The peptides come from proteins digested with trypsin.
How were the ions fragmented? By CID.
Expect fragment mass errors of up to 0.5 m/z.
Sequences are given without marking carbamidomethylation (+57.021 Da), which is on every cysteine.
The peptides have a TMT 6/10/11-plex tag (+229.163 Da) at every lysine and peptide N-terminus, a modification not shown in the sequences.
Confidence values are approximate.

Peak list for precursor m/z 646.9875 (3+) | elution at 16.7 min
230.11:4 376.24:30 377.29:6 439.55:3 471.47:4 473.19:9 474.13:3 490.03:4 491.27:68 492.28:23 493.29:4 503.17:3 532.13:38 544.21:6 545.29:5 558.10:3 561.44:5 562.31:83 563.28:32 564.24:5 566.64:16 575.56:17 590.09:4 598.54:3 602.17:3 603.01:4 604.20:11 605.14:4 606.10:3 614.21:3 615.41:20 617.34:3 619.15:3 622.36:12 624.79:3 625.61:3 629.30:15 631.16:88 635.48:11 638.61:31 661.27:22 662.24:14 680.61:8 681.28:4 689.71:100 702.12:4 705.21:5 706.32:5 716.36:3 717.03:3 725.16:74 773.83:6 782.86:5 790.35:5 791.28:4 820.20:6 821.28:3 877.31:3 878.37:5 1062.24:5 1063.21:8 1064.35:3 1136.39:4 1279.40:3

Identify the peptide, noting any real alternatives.
CDVTDNQSEVADK
Est. probability: 99%

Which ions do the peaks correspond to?
376.24 y(1), 377.29 y(1) isotope, 473.19 y(2)-H2O, 474.13 y(2)-H2O isotope, 491.27 y(2), 492.28 y(2) isotope, 503.17 y(7)++, 532.13 b(7)++, 544.21 y(3)-H2O, 562.31 y(3), 563.28 y(3) isotope, 566.64 b(8)-H2O++ or b(8)-NH3++, 575.56 b(8)++, 604.20 b(3), 605.14 b(3) isotope, 661.27 y(4), 680.61 b(10)-H2O++, 689.71 b(10)++, 705.21 b(4), 725.16 b(11)++, 790.35 y(5), 820.20 b(5), 821.28 b(5) isotope

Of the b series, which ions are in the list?
b3, b4, b5, b7, b8, b10 and b11.

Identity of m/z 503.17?
The peak at m/z 503.17 is the ion y(7)++, which here means the last 7 residues (QSEVADK), charge 2+.

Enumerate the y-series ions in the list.
y1, y2, y3, y4, y5 and y7.

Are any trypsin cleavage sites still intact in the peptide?
No.